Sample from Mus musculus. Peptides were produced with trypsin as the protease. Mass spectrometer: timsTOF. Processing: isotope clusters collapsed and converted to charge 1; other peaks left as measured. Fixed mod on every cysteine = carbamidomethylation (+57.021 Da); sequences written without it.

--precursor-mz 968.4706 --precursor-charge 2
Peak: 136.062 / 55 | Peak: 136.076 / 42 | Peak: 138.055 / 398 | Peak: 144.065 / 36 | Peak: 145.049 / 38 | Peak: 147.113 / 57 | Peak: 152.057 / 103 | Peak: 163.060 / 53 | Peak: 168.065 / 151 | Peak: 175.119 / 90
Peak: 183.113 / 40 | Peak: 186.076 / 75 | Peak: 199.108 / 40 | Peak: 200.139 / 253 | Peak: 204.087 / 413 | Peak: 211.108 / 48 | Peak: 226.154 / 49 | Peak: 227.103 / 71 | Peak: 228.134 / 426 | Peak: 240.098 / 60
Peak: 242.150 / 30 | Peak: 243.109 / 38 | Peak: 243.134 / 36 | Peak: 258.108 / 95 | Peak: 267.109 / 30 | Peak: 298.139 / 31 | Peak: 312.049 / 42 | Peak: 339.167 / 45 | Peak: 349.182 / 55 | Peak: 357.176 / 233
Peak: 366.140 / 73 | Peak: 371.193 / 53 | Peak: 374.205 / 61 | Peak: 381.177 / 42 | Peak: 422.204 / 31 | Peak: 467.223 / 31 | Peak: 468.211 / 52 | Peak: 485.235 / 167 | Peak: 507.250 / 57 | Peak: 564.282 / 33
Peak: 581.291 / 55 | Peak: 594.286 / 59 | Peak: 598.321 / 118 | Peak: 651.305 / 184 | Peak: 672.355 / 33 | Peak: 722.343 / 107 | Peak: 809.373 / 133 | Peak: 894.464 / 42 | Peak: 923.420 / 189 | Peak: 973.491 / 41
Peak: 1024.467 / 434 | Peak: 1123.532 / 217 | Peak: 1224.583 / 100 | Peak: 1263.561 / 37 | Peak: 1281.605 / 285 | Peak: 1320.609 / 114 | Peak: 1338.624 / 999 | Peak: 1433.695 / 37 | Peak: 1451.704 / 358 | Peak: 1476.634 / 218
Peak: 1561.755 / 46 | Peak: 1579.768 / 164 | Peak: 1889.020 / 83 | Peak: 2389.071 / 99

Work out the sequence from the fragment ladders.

Since the precursor at m/z 968.4706 has charge 2+, its neutral mass is 1934.927 Da.

Start at 19.018 (water plus a proton) and follow the y series from the C-terminus:
y1 175.119: +156.101 = R
y3 349.182: +174.063 = maybe S + S
y5 507.250: +158.068 = a gap consistent with A + S, or G + T
y6 594.286: +87.036 = S
y7 651.305: +57.019 = G
y8 722.343: +71.038 = A
y9 809.373: +87.030 = S
y10 923.420: +114.047 = N
y11 1024.467: +101.047 = T
y12 1123.532: +99.065 = V
y13 1224.583: +101.051 = T
y14 1281.605: +57.022 = G
y15 1338.624: +57.019 = G
y16 1451.704: +113.080 = L/I
y17 1579.768: +128.064 = Q
The gap from the last y ion to the whole peptide (MH+) is 356.17, which corresponds to a gap of unknown composition

b-ion ladder, read starting at the N-terminus, from a single proton (1.007):
b2 228.134: +227.127 = a gap consistent with A + R, or L/I + N, or Q + V
b3 357.176: +129.042 = E
b4 485.235: +128.059 = Q
b5 598.321: +113.086 = L/I

Sequence with mass gaps: [gap 227.127]EQLGGTVTNSAGS[gap 158.068][gap 174.063]R. I and L are not distinguished.

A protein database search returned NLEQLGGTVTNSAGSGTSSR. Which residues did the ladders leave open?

- NL: calculated 227.127, observed 227.127
- GT: calculated 158.069, observed 158.068
- SS: calculated 174.064, observed 174.063
Calculated mass 1934.929 Da; observed 1934.927 Da.

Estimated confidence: 0.99
Fragment annotation:
175.119: y1
349.182: y3
507.250: y5
594.286: y6
651.305: y7
722.343: y8
809.373: y9
923.420: y10
1024.467: y11
1123.532: y12
1224.583: y13
1281.605: y14
1338.624: y15
1451.704: y16
1579.768: y17
228.134: b2
357.176: b3
485.235: b4
598.321: b5
1320.609: y15-H2O
1433.695: y16-H2O
1561.755: y17-H2O
211.108: b2-NH3
339.167: b3-H2O
467.223: b4-H2O
468.211: b4-NH3
581.291: b5-NH3
894.464: b9-H2O
200.139: a2
240.098: int EQ-H2O
242.150: int QL
243.134: int LE
258.108: int EQ
371.193: int LEQ